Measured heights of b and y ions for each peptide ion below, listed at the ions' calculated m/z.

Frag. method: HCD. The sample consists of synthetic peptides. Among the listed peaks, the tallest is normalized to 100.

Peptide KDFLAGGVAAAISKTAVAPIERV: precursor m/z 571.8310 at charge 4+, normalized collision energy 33
118.086 4 y1
244.129 4 b2
274.187 4 y2
288.163 1 b5(2+)
307.187 100 y5(2+)
316.674 2 b6(2+)
342.706 13 y6(2+)
345.184 3 b7(2+)
391.198 2 b3
394.719 5 b8(2+)
403.230 15 y3
430.237 7 b9(2+)
465.756 4 b10(2+)
504.282 5 b4
516.314 21 y4
542.330 6 y10(2+)
575.319 6 b5
585.846 10 y11(2+)
613.367 95 y5
632.340 3 b6
642.388 10 y12(2+)
665.380 2 b14(2+)
677.906 19 y13(2+)
684.404 23 y6
689.362 27 b7
713.425 19 y14(2+)
715.904 5 b15(2+)
748.943 13 y15(2+)
751.422 15 b16(2+)
783.472 8 y7
788.430 25 b8
800.956 6 b17(2+)
836.475 1 b18(2+)
854.509 6 y8
855.499 4 y18(2+)
859.467 12 b9
930.504 7 b10
955.557 10 y9
1001.541 5 b11
1114.625 4 b12
1170.684 2 y11
1201.658 1 b13

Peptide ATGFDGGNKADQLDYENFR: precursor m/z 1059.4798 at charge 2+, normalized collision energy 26
728.336 100 y5
813.879 100 y14(2+)
973.437 33 y17(2+)
1034.454 33 b11
1084.506 33 y8
1270.570 33 y10

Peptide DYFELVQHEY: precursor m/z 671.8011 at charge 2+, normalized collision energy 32
182.081 17 y1
279.098 100 b2
426.166 29 b3
448.183 83 y3
532.756 2 y8(2+)
555.209 22 b4
576.241 22 y4
668.293 5 b5
675.310 34 y5
788.394 39 y6
917.436 27 y7
1064.505 24 y8

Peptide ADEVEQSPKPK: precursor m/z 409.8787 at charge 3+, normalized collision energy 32
147.113 18 y1
187.071 62 b2
235.160 6 y4(2+)
244.166 100 y2
278.676 7 y5(2+)
316.114 12 b3
342.706 63 y6(2+)
372.261 14 y3
407.227 10 y7(2+)
456.761 9 y8(2+)
469.313 40 y4
521.282 3 y9(2+)
556.345 49 y5
578.796 3 y10(2+)
684.404 24 y6
813.446 47 y7
912.515 10 y8